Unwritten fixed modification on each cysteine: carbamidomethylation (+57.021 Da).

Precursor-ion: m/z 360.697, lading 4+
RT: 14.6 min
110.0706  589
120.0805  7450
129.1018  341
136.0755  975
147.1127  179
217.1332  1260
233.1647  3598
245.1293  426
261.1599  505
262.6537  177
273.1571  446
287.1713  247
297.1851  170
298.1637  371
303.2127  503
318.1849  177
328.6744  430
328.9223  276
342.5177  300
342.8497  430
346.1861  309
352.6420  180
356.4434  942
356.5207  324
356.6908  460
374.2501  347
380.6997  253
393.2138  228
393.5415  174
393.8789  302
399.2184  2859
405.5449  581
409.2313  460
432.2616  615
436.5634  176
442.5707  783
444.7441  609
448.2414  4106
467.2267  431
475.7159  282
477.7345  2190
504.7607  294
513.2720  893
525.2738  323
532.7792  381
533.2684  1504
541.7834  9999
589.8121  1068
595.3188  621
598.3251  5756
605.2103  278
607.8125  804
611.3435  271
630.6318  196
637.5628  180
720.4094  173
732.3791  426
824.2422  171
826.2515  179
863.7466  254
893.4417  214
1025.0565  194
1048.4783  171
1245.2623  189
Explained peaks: 110.0706 imm(H), 120.0805 imm(F), 129.1018 y1-H2O, 136.0755 imm(Y), 147.1127 y1, 217.1332 a2, 233.1647 internal FL-CO, 245.1293 b2, 261.1599 internal FL, 298.1637 y4++, 303.2127 y2, 342.5177 y7+++, 346.1861 b6-NH3++, 356.4434 parent-NH3++++, 356.6908 parent-NH3++++ isotope, 399.2184 y9+++, 432.2616 y3, 444.7441 y6++, 448.2414 y10+++, 504.7607 b8++, 513.2720 y7++, 532.7792 y8-H2O++, 533.2684 y8-NH3++, 541.7834 y8++, 589.8121 y9-NH3++, 595.3188 y4, 598.3251 y9++, 732.3791 y5
Shortlist:
- PFLGHRHYERK: firm
Modifications: none | Molecular formula: C66H98N22O15 | Theoretical neutral mass: 1438.7582 Da | Backbone bonds with an ion: 10 of 10 | From protein: LIM and senescent cell antigen-like-containing domain protein 1 (LIMS1, P48059) | Neutral mass: 1438.759 Da | Order not shown by the fragments: none

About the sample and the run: Material from Homo sapiens was analysed. The sample was digested using trypsin. Fragmentation type: HCD.